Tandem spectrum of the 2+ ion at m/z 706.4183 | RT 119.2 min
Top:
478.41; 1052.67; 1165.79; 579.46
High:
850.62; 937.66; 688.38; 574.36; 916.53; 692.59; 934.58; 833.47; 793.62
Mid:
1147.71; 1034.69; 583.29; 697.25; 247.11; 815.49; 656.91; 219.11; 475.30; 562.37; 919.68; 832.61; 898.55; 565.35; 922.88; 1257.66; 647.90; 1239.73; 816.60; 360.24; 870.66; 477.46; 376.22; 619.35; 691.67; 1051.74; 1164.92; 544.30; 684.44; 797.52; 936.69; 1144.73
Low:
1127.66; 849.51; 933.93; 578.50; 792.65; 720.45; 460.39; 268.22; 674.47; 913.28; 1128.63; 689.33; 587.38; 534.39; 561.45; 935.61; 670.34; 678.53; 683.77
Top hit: VFLDSGTLTPLLK[Label:13C(6)15N(2)] (confidence 99%)
Modified residues: a heavy SILAC label on K13; Molecular formula: C60[13C]6H110N12[15N]2O19; Monoisotopic mass: 1410.8214 Da; Matched intensity: 81%; Bond coverage: 11 of 12; Taxon: Staphylococcus aureus; Precursor neutral mass: 1410.822 Da; Order not fixed by the main ion series: P10-L11
Fragment assignments: 219.11 = a2; 247.11 = b2; 268.22 = y2; 360.24 = b3; 475.30 = b4; 478.41 = y4; 534.39 = a5; 544.30 = b5-H2O; 561.45 = y5-H2O; 562.37 = b5; 579.46 = y5; 583.29 = y11++; 619.35 = b6; 647.90 = y12-H2O++; 656.91 = y12++; 674.47 = y6-H2O; 692.59 = y6; 697.25 = parent-H2O++; 720.45 = b7; 793.62 = y7; 815.49 = b8-H2O; 816.60 = b8-H2O 13C; 832.61 = y8-H2O; 833.47 = b8; 850.62 = y8; 916.53 = b9-H2O; 919.68 = y9-H2O; 934.58 = b9; 935.61 = b9 13C; 937.66 = y9; 1034.69 = y10-H2O; 1052.67 = y10; 1127.66 = b11-NH3; 1128.63 = b11-NH3 13C; 1144.73 = b11; 1147.71 = y11-H2O; 1165.79 = y11; 1239.73 = b12-H2O; 1257.66 = b12

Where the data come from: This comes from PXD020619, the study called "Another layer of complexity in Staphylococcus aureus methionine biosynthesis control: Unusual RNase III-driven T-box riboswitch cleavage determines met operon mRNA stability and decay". Organism(s): Staphylococcus aureus subsp. aureus str. Newman. The protease used was trypsin. MS2 fragmentation method: CID. MS2 resolution: low (0.5 m/z tolerance).